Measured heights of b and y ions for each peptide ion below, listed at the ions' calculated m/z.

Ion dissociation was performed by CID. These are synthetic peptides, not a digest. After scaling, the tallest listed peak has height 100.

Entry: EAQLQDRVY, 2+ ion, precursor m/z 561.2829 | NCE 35
182.081 27 (y1+), 201.087 5 (b2+), 281.150 8 (y2+), 329.146 7 (b3+), 340.672 3 (y5++), 397.214 3 (y6++), 421.212 10 (b7++), 437.251 10 (y3+),
442.230 7 (b4+), 461.243 25 (y7++), 470.746 84 (b8++), 496.762 4 (y8++), 552.278 100 (y4+), 570.288 2 (b5+), 680.336 30 (y5+), 685.315 3 (b6+),
793.420 16 (y6+), 841.416 10 (b7+), 921.479 21 (y7+), 940.485 36 (b8+), 992.516 1 (y8+)

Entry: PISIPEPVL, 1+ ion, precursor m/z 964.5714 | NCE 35
298.176 2 (b3+), 328.223 36 (y3+), 411.260 7 (b4+), 508.313 2 (b5+), 554.318 100 (y5+), 637.356 26 (b6+), 667.403 7 (y6+), 754.435 2 (y7+),
833.477 30 (b8+)

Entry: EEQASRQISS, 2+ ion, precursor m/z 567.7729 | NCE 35
193.082 16 (y2+), 259.092 4 (b2+), 306.166 4 (y3+), 387.151 4 (b3+), 415.194 4 (b7++), 434.225 2 (y4+), 438.730 7 (y8++), 458.188 16 (b4+),
471.736 22 (b8++), 503.252 7 (y9++), 515.252 100 (b9++), 545.220 75 (b5+), 590.326 4 (y5+), 677.358 9 (y6+), 701.321 11 (b6+), 748.395 7 (y7+),
829.380 7 (b7+), 876.453 4 (y8+), 942.464 27 (b8+)